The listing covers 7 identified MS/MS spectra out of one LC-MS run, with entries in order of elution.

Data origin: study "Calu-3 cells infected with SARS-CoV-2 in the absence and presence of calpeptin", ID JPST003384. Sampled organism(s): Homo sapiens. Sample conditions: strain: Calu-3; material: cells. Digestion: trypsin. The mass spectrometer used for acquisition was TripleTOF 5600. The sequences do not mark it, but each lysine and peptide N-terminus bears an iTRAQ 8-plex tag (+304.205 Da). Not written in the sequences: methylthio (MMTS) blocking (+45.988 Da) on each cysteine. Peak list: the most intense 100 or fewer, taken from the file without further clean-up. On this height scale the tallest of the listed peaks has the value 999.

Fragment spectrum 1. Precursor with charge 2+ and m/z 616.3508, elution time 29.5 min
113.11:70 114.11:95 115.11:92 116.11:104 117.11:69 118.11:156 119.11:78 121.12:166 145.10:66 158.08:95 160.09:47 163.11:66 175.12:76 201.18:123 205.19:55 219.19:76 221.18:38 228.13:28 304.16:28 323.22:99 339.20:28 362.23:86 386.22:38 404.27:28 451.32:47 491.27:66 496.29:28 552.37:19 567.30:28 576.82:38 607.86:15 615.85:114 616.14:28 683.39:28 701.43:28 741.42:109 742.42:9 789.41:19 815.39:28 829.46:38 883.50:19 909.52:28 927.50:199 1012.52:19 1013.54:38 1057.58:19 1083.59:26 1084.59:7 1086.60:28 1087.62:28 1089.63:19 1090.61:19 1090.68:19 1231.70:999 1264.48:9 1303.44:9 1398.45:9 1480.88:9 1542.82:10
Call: GEPLQVER (99%)
Error: -0.4 ppm
Share of listed intensity explained: 32%
Bonds covered: 6 of 7
Protein's organism: Homo sapiens
Matched peaks: 113.11 reporter; 114.11 reporter; 115.11 reporter; 116.11 reporter; 117.11 reporter; 118.11 reporter; 119.11 reporter; 121.12 reporter; 175.12 y1; 304.16 y2; 362.23 b1; 491.27 b2; 701.43 b4; 741.42 y6; 742.42 y6 isotope; 829.46 b5; 1057.58 b7

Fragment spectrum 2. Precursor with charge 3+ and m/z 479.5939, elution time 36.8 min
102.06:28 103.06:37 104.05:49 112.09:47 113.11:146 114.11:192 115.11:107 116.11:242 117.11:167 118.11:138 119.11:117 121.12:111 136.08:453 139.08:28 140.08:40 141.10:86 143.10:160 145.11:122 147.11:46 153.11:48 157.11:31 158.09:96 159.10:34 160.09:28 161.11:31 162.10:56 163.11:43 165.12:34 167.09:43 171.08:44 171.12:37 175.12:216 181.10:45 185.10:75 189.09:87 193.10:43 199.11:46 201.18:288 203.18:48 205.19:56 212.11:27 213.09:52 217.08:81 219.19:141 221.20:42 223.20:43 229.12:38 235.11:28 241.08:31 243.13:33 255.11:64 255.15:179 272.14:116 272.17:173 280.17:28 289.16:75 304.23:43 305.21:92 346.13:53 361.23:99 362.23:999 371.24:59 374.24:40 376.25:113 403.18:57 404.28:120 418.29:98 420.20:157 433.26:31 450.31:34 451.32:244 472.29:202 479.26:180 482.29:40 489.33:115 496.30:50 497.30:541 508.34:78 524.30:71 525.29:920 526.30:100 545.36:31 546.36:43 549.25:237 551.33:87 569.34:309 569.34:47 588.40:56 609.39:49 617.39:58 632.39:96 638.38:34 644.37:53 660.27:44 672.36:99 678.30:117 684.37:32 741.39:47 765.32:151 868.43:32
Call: GYLDDPTVPR (99%)
Error: -1.1 ppm
Share of listed intensity explained: 53%
Bonds covered: 9 of 9
Protein's organism: Homo sapiens
Matched peaks: 113.11 reporter; 114.11 reporter; 115.11 reporter; 116.11 reporter; 117.11 reporter; 118.11 reporter; 119.11 reporter; 121.12 reporter; 136.08 imm(Y); 157.11 y1-18; 158.09 y1-17; 175.12 y1; 213.09 internal-DP; 229.12 internal-LD; 255.15 y2-17; 272.17 y2; 305.21 intact tag; 362.23 b1; 371.24 y3; 472.29 y4; 497.30 a2; 525.29 b2; 526.30 b2 isotope; 551.33 y5-18; 569.34 y5; 638.38 b3; 684.37 y6; 868.43 b5

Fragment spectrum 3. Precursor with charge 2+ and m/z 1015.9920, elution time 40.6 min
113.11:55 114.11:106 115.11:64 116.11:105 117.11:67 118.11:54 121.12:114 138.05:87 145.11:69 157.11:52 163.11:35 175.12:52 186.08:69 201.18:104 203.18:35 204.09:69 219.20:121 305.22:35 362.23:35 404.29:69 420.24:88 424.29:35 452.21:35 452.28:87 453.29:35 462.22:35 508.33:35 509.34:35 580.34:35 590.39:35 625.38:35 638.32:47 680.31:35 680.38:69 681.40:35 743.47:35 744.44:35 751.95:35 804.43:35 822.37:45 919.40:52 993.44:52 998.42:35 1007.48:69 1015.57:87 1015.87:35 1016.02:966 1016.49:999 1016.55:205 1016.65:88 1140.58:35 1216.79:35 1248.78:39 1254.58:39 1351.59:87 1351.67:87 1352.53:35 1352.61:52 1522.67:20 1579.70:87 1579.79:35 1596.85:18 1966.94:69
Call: FGGNPGGFGNQGGFGNSR (90%)
Error: +1.6 ppm
Share of listed intensity explained: 22%
Bonds covered: 7 of 17
Protein's organism: Homo sapiens
Matched peaks: 113.11 reporter; 114.11 reporter; 115.11 reporter; 116.11 reporter; 117.11 reporter; 118.11 reporter; 121.12 reporter; 175.12 y1; 424.29 a1; 452.28 b1; 822.37 y8; 919.40 y9-17; 993.44 y10; 1007.48 precursor-17^2+; 1254.58 y13; 1351.59 y14; 1522.67 y16; 1579.70 y17

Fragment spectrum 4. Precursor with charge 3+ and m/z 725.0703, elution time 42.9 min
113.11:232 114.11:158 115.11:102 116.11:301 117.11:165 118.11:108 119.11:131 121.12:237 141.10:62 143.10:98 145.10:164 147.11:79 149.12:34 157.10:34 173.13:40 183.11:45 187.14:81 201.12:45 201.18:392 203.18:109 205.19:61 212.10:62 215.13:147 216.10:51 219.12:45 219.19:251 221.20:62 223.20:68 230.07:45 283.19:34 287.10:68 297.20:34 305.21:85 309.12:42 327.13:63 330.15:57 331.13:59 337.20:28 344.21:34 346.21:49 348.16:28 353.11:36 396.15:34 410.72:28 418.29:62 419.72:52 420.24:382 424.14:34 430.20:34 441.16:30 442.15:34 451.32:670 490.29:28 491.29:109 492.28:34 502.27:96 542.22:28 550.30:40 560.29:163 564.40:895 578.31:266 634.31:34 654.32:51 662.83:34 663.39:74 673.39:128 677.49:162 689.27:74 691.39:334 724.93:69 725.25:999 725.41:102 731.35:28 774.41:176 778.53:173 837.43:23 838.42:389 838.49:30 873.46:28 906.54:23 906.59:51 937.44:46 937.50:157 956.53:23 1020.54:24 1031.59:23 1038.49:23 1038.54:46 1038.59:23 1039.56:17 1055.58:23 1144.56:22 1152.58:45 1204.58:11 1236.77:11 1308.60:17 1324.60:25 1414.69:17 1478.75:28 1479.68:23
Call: DASLM[Oxidation]VTNDGATILK (99%)
Error: -1.4 ppm
Share of listed intensity explained: 53%
Bonds covered: 12 of 14
Protein's organism: Homo sapiens
Matched peaks: 113.11 reporter; 114.11 reporter; 115.11 reporter; 116.11 reporter; 117.11 reporter; 118.11 reporter; 119.11 reporter; 121.12 reporter; 173.13 internal-SL-28; 183.11 internal-SL-18; 201.12 internal-SL; 287.10 internal-NDG; 348.16 internal-SLM[Oxidation]; 420.24 b1; 451.32 y1; 560.29 b3-18; 564.40 y2; 578.31 b3; 663.39 a4; 673.39 b4-18; 677.49 y3; 691.39 b4; 778.53 y4; 838.42 b5; 906.59 y6; 937.50 b6; 1020.54 b7-18; 1038.54 b7; 1152.58 b8; 1479.68 b12-17

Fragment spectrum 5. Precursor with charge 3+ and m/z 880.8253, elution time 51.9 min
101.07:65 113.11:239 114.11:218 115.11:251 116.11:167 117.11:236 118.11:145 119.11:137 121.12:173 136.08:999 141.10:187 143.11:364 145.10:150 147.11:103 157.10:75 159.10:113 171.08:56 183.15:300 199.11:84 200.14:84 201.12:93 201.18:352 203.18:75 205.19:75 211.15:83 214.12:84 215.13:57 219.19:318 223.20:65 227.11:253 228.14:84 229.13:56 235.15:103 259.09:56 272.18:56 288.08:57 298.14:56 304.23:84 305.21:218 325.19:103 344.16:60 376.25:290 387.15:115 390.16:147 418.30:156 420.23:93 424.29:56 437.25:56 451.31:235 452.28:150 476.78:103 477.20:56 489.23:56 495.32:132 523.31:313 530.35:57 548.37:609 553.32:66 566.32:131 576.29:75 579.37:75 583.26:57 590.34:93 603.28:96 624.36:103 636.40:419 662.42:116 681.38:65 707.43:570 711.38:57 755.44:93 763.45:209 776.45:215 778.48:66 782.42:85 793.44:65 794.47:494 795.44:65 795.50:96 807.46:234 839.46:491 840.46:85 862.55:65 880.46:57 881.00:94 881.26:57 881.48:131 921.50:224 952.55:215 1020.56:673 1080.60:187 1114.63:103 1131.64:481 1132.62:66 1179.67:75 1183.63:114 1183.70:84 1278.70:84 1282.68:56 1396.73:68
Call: AFLASPEYVNLPINGNGKQ (98%)
Error: +0.3 ppm
Share of listed intensity explained: 46%
Bonds covered: 12 of 18
Protein's organism: Homo sapiens
Matched peaks: 101.07 imm(Q); 113.11 reporter; 114.11 reporter; 115.11 reporter; 116.11 reporter; 117.11 reporter; 118.11 reporter; 119.11 reporter; 121.12 reporter; 136.08 imm(Y); 305.21 intact tag; 325.19 internal-NLP; 376.25 b1; 390.16 internal-PEY; 477.20 internal-SPEY; 489.23 internal-PEYV; 495.32 a2; 566.32 y8^2+; 579.37 y2; 636.40 b3; 707.43 b4; 776.45 b5-18; 794.47 b5; 807.46 y5; 921.50 y6; 1020.56 b7; 1131.64 y8; 1183.63 b8; 1282.68 b9; 1396.73 b10

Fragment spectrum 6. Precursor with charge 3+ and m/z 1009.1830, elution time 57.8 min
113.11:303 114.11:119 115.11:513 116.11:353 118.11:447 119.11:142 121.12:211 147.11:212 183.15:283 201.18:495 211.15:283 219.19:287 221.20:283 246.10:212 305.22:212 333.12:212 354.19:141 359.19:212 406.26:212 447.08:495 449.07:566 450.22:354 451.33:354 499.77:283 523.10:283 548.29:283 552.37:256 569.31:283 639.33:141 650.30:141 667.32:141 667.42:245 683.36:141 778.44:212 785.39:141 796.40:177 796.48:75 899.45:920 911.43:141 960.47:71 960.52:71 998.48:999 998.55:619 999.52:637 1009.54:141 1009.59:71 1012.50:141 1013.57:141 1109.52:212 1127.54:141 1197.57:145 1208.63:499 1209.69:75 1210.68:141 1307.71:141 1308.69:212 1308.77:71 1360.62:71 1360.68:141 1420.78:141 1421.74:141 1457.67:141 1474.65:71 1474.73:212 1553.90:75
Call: TYNTDVPLVLMNSFNTDEDTK (90%)
Error: +2.0 ppm
Share of listed intensity explained: 34%
Bonds covered: 10 of 20
Protein's organism: Homo sapiens
Matched peaks: 113.11 reporter; 114.11 reporter; 115.11 reporter; 116.11 reporter; 118.11 reporter; 119.11 reporter; 121.12 reporter; 406.26 b1; 552.37 y2; 569.31 b2; 683.36 b3; 778.44 y4-18; 899.45 b5; 1012.50 y6; 1109.52 y7-17; 1208.63 b8; 1307.71 b9; 1360.68 y9; 1420.78 b10; 1457.67 y10-17

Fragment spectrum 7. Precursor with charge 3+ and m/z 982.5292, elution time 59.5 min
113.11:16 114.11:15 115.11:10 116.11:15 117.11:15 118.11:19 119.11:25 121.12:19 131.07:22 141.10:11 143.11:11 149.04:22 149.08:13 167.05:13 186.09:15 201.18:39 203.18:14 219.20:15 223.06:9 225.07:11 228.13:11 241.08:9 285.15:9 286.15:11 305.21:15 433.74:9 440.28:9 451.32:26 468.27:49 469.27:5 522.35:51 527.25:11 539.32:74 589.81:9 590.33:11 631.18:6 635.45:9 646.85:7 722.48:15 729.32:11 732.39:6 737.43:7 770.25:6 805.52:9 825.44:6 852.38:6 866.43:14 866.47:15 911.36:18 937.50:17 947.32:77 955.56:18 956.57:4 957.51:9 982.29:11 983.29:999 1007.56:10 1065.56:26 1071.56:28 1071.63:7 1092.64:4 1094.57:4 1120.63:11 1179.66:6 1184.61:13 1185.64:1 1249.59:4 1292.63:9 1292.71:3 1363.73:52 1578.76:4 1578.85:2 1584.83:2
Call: YAPTEAQLNAVDALIDSM[Oxidation]SLAK (90%)
Error: -0.7 ppm
Share of listed intensity explained: 26%
Bonds covered: 13 of 21
Protein's organism: Homo sapiens
Matched peaks: 113.11 reporter; 114.11 reporter; 115.11 reporter; 116.11 reporter; 117.11 reporter; 118.11 reporter; 119.11 reporter; 121.12 reporter; 440.28 a1; 451.32 y1; 468.27 b1; 469.27 b1 isotope; 522.35 y2; 527.25 internal-PTEAQ; 539.32 b2; 635.45 y3; 722.48 y4; 737.43 b4; 805.52 y5-64; 866.47 b5; 937.50 b6; 1065.56 b7; 1071.56 y7; 1292.71 b9; 1363.73 b10